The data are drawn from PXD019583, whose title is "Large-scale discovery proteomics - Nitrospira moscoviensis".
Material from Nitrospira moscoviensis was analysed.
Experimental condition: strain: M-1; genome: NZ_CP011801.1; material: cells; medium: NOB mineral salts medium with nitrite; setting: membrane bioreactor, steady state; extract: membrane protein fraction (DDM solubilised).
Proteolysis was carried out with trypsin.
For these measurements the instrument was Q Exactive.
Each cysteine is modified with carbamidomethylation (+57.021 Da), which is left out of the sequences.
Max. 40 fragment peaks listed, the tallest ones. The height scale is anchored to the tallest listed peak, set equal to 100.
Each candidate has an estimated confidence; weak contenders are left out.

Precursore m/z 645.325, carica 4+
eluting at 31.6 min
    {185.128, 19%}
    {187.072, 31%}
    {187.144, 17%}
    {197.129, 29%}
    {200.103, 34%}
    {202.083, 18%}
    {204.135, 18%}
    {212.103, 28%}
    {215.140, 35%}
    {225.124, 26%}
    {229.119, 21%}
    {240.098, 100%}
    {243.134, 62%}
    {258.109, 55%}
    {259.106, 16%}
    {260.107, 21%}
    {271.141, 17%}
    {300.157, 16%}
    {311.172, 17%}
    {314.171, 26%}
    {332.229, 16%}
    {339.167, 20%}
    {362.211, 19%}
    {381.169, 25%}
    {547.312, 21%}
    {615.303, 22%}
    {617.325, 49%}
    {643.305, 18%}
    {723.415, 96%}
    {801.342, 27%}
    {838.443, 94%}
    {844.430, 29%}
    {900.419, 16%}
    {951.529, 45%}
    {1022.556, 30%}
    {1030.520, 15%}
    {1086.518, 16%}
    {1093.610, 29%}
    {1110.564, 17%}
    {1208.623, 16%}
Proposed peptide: EQVGWHYVNSGIDAALN(deam)GTYRVK
Confidence: good
Modified residues: deamidation on N17 | Monoisotopic mass: 2577.2612 Da | Matched intensity: 53% | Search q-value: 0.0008 | Protein: Putative Nitrite oxidoreductase, alpha subunit (NITMOv2_4538, A0A0K2GJY5) | Organism: Nitrospira moscoviensis | Precursor neutral mass: 2577.271 Da | Order not fixed by the main ion series: E1-Q2, V3-I12, G18-K23
Peaks accounted for:
ion	m/z
internal AL	185.128
internal DA	187.072
internal NS	202.083
internal ID	229.119
b2-H2O	240.098
b2	258.109
internal NSG	259.106
internal IDA	300.157
b3-H2O	339.167
y6^2	362.211
internal GWH	381.169
y6	723.415
y7	838.443
y8	951.529
y9	1022.556
y10	1093.610
y11	1208.623